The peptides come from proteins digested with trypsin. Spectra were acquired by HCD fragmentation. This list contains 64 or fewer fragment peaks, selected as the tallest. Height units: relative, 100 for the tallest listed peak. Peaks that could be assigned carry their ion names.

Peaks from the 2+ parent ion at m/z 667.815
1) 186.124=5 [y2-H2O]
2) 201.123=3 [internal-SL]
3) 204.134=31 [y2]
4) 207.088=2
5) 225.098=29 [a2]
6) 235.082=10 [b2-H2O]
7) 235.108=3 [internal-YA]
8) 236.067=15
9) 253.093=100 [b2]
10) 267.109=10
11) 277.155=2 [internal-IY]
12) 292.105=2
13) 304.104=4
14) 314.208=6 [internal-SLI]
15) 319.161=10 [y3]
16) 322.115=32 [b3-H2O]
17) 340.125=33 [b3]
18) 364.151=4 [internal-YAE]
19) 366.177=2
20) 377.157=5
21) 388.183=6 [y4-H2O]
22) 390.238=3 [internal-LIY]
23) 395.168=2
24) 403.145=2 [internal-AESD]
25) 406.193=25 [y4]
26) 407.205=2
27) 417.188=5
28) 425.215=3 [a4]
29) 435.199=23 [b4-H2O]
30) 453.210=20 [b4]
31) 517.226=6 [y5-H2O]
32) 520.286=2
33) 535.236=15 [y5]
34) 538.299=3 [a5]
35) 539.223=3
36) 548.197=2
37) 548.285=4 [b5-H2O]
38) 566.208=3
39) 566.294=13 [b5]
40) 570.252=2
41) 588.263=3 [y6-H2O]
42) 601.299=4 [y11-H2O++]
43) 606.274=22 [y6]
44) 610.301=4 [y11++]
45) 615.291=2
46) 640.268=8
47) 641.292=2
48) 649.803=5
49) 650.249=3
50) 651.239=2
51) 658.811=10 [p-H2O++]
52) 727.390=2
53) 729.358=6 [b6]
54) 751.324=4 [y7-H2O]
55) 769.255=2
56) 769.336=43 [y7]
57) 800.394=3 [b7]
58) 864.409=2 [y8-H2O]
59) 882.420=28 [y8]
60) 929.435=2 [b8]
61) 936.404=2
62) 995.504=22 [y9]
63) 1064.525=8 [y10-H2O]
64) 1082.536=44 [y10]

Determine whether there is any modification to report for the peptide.
Modifications to report: none.

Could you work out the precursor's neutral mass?
M = (m/z − 1.00728) × 2 = 1333.615 Da.

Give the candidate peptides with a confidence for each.
DHSLIYAESDGK - 99%